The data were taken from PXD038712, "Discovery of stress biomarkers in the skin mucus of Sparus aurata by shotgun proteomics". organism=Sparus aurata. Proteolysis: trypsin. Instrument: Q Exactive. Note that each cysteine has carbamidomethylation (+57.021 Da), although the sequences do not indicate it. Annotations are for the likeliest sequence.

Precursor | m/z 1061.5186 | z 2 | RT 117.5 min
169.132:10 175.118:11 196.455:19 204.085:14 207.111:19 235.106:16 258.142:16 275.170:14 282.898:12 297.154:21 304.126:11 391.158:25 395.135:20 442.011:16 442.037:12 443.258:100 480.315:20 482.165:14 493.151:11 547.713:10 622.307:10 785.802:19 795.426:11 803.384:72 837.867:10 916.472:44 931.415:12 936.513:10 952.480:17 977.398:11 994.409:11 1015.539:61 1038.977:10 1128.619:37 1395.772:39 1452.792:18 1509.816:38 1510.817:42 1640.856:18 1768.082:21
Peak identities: 207.111 -> a2; 235.106 -> b2; 258.142 -> y2-NH3; 275.170 -> y2; 297.154 -> int. PAQ; 395.135 -> b3; 443.258 -> y4; 480.315 -> int. PGLIV; 482.165 -> b4; 803.384 -> y8; 916.472 -> y9; 994.409 -> b10; 1015.539 -> y10; 1128.619 -> y11; 1395.772 -> y14; 1452.792 -> y15; 1509.816 -> y16; 1510.817 -> y16 iso1; 1640.856 -> y17
ID: SFCSMGGPGLIVIGSSEPAQK
Assignment confidence: 99%
Formula: C91H148N24O30S2
Precursor mass error: -0.4 ppm
Explained intensity: 69%
Backbone bonds with an ion: 12 of 20
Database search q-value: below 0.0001
Protein's organism: Sparus aurata
Measured neutral mass: 2121.023 Da
Order not fixed by the main ion series: S1-F2, P8-L10, G14-E17, P18-A19, Q20-K21